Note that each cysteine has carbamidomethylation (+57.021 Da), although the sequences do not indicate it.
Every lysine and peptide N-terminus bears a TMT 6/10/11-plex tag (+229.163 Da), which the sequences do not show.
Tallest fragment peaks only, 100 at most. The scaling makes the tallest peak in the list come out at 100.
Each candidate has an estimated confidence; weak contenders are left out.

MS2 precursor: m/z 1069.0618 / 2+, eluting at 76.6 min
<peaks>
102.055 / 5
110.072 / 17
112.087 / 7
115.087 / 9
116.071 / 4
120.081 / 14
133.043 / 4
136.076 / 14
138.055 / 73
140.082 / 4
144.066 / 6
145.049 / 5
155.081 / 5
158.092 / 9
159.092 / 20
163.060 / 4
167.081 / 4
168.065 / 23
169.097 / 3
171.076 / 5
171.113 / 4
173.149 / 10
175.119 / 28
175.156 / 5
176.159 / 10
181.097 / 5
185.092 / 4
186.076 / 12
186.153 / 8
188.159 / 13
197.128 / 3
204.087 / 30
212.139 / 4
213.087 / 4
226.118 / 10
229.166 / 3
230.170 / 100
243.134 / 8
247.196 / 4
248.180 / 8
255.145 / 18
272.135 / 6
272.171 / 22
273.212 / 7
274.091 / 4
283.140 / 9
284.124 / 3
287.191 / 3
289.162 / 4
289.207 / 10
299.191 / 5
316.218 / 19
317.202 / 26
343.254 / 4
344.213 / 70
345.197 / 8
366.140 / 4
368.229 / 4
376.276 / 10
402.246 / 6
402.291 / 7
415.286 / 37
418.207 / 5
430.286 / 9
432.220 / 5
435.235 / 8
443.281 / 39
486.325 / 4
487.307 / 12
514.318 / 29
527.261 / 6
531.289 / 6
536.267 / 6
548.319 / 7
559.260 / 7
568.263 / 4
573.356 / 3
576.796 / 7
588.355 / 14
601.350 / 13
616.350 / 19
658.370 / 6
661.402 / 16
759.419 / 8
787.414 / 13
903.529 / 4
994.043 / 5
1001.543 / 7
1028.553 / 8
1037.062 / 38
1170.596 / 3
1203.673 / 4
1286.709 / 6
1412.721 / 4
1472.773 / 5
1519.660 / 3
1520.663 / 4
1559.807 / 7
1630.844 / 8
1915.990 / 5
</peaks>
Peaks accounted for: 175.12 -> y1 | 272.17 -> y2 | 435.24 -> y3 | 548.32 -> y4 | 661.40 -> y5 | 903.53 -> y7 | 1203.67 -> y10 | 344.21 -> b1 | 443.28 -> b2 | 514.32 -> b3 | 601.35 -> b4 | 658.37 -> b5 | 787.41 -> b6 | 158.09 -> y1-NH3 | 255.15 -> y2-NH3 | 418.21 -> y3-NH3 | 531.29 -> y4-NH3 | 1286.71 -> y11-CH4SO | 1472.77 -> y13-CH4SO | 1559.81 -> y14-CH4SO | 1630.84 -> y15-CH4SO | 1170.60 -> b10-CH4SO | 1412.72 -> b12-CH4SO | 316.22 -> a1 | 415.29 -> a2 | 486.33 -> a3 | 573.36 -> a4 | 759.42 -> a6 | 1037.06 -> precursor-CH4SO++ | 102.06 -> immonium E | 112.09 -> immonium R-NH3 | 136.08 -> immonium Y | 230.17 -> cleaved tag
Peptide candidates:
1. NVASGEM[Oxidation]NSVLEILYPR	very high
Chemical formula: C90[13C]4H154N23[15N]O30S; Bond coverage: 13 of 16; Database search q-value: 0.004; Protein: Cartilage acidic protein 1 (CRTAC1, Q9NQ79); Taxon: Homo sapiens; Precursor neutral mass: 2136.109 Da; Stretches of unproven order: N8-V10, L11-E12

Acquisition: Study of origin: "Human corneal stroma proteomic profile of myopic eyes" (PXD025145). This sample is of Homo sapiens origin. Recorded for this sample: run type: fraction series; material: corneal stroma tissue (surgical lenticule); clinical group: myopia; tmt channels: low myopia (3 pools) and high myopia (3 pools); fraction: fraction 8. Cleavage enzyme: trypsin. The instrument in this experiment was Q Exactive; ions were fragmented by HCD.